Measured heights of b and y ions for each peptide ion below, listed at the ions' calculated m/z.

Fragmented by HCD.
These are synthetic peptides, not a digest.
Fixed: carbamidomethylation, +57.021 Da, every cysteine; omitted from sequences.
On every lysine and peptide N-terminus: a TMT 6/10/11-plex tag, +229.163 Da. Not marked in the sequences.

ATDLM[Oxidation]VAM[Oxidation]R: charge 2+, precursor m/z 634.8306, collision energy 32
175.12:340 <y1>
301.21:220 <b1>
322.15:20 <y2>
393.19:20 <y3>
402.26:70 <b2>
492.26:30 <y4>
517.28:1000 <b3>
630.37:160 <b4>
752.38:170 <y6>
777.40:220 <b5>
876.47:130 <b6>
947.51:120 <b7>
968.45:40 <y8>
1094.54:40 <b8>

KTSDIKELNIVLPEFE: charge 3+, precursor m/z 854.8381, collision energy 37
148.06:90 <y1>
295.13:270 <y2>
424.17:20 <y3>
445.77:60 <b4++>
521.22:220 <y4>
587.43:30 <b1>
634.31:30 <y5>
680.94:40 <b6++>
688.48:10 <b2>
745.46:140 <b7++>
802.01:110 <b8++>
859.03:1000 <b9++>
890.53:100 <b4>
915.57:510 <b10++>
965.10:420 <b11++>
1003.62:10 <b5>
1021.65:130 <b12++>
1134.69:10 <b14++>

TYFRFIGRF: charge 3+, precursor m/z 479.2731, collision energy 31
166.09:160 <y1>
246.65:40 <y4++>
322.19:30 <y2>
331.22:180 <b1>
379.21:410 <y3>
398.23:30 <y6++>
399.23:410 <b4++>
471.77:50 <y7++>
472.76:70 <b5++>
492.29:720 <y4>
494.28:790 <b2>
529.31:160 <b6++>
553.30:100 <y8++>
557.82:300 <b7++>
639.36:1000 <y5>
641.35:1000 <b3>

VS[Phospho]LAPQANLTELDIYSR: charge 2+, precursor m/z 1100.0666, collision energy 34
175.12:270 <y1>
262.15:180 <y2>
329.24:620 <b1>
425.21:170 <y3>
496.24:140 <b2>
538.30:1000 <y4>
609.32:140 <b3>
653.33:140 <y5>
680.36:810 <b4>
760.39:100 <y13++>
766.41:170 <y6>
895.45:90 <y7>
905.47:80 <b6>
976.51:70 <b7>
996.50:120 <y8>
1090.55:110 <b8>
1109.58:60 <y9>
1223.63:100 <y10>
1294.66:60 <y11>
1519.78:440 <y13>
1590.81:110 <y14>
1703.90:60 <y15>

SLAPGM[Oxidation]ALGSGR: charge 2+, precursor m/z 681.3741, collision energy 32
175.12:180 <y1>
232.14:50 <y2>
317.20:330 <b1>
319.17:20 <y3>
376.19:60 <y4>
430.29:440 <b2>
431.22:30 <y9++>
489.28:50 <y5>
501.32:1000 <b3>
560.32:90 <y6>
598.38:20 <b4>
655.40:70 <b5>
764.37:20 <y8>
802.43:60 <b6>
861.42:350 <y9>
873.47:110 <b7>
932.46:140 <y10>
986.55:60 <b8>
1043.58:20 <b9>
1045.55:70 <y11>
1130.61:20 <b10>